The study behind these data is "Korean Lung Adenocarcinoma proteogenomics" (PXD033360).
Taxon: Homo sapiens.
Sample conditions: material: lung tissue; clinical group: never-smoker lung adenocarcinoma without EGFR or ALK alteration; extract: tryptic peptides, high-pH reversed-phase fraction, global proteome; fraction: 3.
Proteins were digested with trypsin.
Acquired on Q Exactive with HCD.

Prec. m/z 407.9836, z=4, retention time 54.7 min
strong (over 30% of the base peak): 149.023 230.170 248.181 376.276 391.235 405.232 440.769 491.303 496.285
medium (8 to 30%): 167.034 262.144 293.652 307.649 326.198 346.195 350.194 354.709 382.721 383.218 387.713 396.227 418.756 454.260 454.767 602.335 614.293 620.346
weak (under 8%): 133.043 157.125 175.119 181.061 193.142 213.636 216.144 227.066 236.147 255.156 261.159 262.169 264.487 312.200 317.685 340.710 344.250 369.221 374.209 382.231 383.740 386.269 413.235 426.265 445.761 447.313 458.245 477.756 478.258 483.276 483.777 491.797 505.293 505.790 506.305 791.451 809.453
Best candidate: [TMT6plex]-RHQGTVTEDK[TMT6plex]
Est. probability: 0.99
Alternatives: -
Modified residues: a TMT 6/10/11-plex tag on the N-terminus and a TMT 6/10/11-plex tag on K10
Chemical formula: C63[13C]8H119N19[15N]2O22
Theoretical neutral mass: 1627.9048 Da
Explained intensity: 45%
Backbone bonds with an ion: 9 of 9
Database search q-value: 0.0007
Measured neutral mass: 1627.905 Da
Ions assigned: 230.170 (tag ion); 262.169 (b2++); 317.685 (b3-NH3++); 326.198 (b3++); 346.195 (b4-NH3++); 354.709 (b4++); 376.276 (y1); 386.269 (b1); 396.227 (b5-H2O++); 405.232 (b5++); 445.761 (b6-H2O++); 454.767 (b6++); 491.303 (y2); 496.285 (b7-H2O++); 505.293 (b7++); 505.790 (b7++ isotope); 506.305 (b2-NH3); 602.335 (y3-H2O); 620.346 (y3); 791.451 (b5-H2O); 809.453 (b5)